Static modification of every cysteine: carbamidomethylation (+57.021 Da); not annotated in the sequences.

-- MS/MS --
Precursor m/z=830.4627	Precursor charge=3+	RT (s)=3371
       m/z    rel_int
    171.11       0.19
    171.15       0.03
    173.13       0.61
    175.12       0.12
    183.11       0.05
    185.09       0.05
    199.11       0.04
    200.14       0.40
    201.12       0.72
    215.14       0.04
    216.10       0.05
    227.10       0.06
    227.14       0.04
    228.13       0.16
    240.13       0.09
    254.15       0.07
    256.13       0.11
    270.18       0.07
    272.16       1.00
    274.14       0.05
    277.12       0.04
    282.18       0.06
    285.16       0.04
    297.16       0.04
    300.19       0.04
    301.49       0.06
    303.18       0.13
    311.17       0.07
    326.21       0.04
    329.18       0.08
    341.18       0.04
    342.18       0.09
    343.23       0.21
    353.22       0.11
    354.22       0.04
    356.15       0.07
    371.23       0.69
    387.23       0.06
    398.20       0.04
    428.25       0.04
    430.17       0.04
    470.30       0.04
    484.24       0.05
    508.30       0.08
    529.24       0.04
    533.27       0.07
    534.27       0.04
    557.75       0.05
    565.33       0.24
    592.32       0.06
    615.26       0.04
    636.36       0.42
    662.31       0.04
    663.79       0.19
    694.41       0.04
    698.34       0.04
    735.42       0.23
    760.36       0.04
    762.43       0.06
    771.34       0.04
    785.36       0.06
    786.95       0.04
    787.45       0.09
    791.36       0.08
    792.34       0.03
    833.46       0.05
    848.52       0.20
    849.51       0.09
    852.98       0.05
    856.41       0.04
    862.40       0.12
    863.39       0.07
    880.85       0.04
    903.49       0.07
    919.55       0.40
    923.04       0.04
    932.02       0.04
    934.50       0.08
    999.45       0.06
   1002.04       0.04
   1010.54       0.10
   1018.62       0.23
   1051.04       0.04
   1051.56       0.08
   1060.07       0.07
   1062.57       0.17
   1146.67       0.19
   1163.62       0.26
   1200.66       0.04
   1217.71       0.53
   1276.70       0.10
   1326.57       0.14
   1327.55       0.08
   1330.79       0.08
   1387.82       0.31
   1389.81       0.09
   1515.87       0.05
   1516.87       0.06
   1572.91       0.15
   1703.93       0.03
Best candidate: TVAVVGTGTMGQGIAQVALVAGHPVR
Match confidence: 99%
Modified residues: none | Calculated mass: 2488.3584 Da | Backbone bonds with an ion: 20 of 25 | Neutral mass: 2488.366 Da
Annotation: 175.12 = y1; 508.30 = y4; 565.33 = y5; 636.36 = y6; 735.42 = y7; 848.52 = y8; 919.55 = y9; 1018.62 = y10; 1146.67 = y11; 1217.71 = y12; 1330.79 = y13; 1387.82 = y14; 694.41 = y14^2; 1515.87 = y15; 1572.91 = y16; 786.95 = y16^2; 1703.93 = y17; 1010.54 = y21^2; 201.12 = b2; 272.16 = b3; 371.23 = b4; 470.30 = b5; 1060.07 = b23^2; 354.22 = y3-17; 1002.04 = y21-17^2; 183.11 = b2-18; 254.15 = b3-18; 353.22 = b4-18; 1051.56 = b23-17^2; 173.13 = a2; 343.23 = a4; 171.11 = int. VA; 200.14 = int. QV-28; 216.10 = int. GTG; 228.13 = int. QV; 270.18 = int. VAV; 1516.87 = y15 isotope

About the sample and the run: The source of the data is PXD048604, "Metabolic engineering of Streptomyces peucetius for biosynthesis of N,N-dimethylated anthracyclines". Material from Streptomyces peucetius subsp. caesius was analysed. Digestion: trypsin. Instrument = Q Exactive HF; fragmentation = HCD.